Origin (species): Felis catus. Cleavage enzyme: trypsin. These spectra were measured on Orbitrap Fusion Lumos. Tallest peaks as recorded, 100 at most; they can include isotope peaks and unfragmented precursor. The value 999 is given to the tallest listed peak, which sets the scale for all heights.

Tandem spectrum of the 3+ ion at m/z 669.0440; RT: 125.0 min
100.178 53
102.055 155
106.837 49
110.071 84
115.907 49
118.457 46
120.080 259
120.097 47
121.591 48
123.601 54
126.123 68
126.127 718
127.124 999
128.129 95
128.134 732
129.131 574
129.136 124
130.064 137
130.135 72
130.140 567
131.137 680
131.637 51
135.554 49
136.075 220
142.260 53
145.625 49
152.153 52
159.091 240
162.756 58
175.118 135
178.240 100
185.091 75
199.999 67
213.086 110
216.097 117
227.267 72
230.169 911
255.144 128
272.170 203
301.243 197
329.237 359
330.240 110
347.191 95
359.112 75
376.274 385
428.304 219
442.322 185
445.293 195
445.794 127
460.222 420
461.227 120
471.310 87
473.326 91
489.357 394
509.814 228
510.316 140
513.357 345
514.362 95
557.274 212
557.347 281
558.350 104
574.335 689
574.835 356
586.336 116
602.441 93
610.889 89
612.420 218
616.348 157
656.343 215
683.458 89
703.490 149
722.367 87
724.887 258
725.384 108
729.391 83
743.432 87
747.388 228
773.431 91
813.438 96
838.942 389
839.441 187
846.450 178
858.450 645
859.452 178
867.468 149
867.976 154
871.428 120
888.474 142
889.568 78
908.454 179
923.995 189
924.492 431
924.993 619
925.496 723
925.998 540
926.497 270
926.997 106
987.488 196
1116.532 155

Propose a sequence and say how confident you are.
(tmt)-VVEWDEEFLK(tmt)PR - 0.99

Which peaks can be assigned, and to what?
102.055: Imm-E, 120.080: Imm-F, 126.123: reporter ion, 126.127: reporter ion, 127.124: reporter ion, 128.129: reporter ion, 128.134: reporter ion, 129.131: reporter ion, 129.136: reporter ion, 130.135: reporter ion, 130.140: reporter ion, 131.137: reporter ion, 159.091: Imm-W, 175.118: y(1), 230.169: intact tag, 255.144: y(2)-NH3, 272.170: y(2), 301.243: a(1), 329.237: b(1), 330.240: b(1) iso1, 428.304: b(2), 445.293: y(5)(2+), 445.794: y(5)(2+) iso1, 509.814: y(6)(2+), 510.316: y(6)(2+) iso1, 557.347: b(3), 558.350: b(3) iso1, 574.335: y(7)(2+), 574.835: y(7)(2+) iso1, 724.887: y(9)(2+), 725.384: y(9)(2+) iso1, 743.432: b(4), 838.942: y(11)(2+), 839.441: y(11)(2+) iso1, 858.450: b(5), 859.452: b(5) iso1, 867.468: b(10)(2+), 867.976: b(10)(2+) iso1, 987.488: b(6), 1116.532: b(7)

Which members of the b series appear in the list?
b1, b2, b3, b4, b5, b6, b7 and b10.

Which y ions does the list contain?
y1, y2, y5, y6, y7, y9 and y11.